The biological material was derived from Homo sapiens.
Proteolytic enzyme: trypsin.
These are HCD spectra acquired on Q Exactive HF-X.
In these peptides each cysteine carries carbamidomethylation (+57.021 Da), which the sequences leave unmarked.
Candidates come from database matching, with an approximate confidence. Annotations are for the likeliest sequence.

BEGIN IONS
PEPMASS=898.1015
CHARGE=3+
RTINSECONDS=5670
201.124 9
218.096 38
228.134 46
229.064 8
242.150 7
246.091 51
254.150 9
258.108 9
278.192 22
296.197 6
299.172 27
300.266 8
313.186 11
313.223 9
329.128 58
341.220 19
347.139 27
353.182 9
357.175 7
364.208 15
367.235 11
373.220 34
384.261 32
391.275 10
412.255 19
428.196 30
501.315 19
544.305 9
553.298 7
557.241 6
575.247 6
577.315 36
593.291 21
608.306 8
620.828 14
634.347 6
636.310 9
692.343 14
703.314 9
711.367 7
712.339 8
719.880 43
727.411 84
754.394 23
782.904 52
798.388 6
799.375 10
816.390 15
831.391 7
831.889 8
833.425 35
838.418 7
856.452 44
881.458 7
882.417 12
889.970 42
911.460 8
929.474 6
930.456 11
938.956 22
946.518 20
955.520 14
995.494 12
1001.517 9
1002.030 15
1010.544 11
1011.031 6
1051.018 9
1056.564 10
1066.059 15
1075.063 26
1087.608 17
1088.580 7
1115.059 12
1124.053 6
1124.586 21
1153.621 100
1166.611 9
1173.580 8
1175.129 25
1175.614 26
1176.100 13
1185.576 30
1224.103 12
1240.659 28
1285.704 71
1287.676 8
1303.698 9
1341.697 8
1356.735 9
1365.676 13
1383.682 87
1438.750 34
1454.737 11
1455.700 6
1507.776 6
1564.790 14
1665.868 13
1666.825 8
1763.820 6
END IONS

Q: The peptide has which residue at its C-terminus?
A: R (arginine).

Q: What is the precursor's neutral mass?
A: In daltons, 2691.283, from (m/z − 1.00728) × 3.

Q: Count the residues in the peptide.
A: Residues: 24.

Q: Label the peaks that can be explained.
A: 1153.621 y10, 727.411 y6, 329.128 b3-H2O, 782.904 y15-H3PO4^2, 246.091 b2, 856.452 y7, 719.880 y13^2, 889.970 y17-H3PO4^2, 218.096 a2, 577.315 y10^2, 833.425 y16-H3PO4^2, 1438.750 y13, 373.220 y3, 428.196 b4-H2O, 1240.659 y11, 347.139 b3, 1075.063 y20-H3PO4^2, 1175.129 y22-H3PO4^2, 754.394 y14-H3PO4^2, 938.956 y17^2, 1124.586 y21-H3PO4^2, 946.518 y18-H3PO4^2, 501.315 y4, 364.208 y6^2, 816.390 b7, 1564.790 y15-H3PO4, 620.828 y11^2, 955.520 y8, 882.417 y16^2, 995.494 y18^2, 1224.103 y22^2, 1115.059 y20-H2O^2, 1010.544 y19-H3PO4^2, 930.456 y17-NH3^2, 799.375 b7-NH3, 1056.564 y9, 1051.018 y19-NH3^2, 258.108 EQ internal, 201.124 TV internal, 703.314 b6, 911.460 b8-H2O, 1341.697 y12, 229.064 b2-NH3, 831.889 y15^2, 1173.580 y21^2, 242.150 QL internal, 553.298 PEKPT internal, 711.367 y13-NH3^2, 357.175 VEQ internal, 929.474 b8, 1124.053 y20^2, 1763.820 y16, 1507.776 y14-H3PO4, 575.247 b5, 798.388 b7-H2O, 557.241 b5-H2O

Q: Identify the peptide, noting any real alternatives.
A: NMTVEQLLTGS[Phospho]PTSPTVEPEKPTR 0.99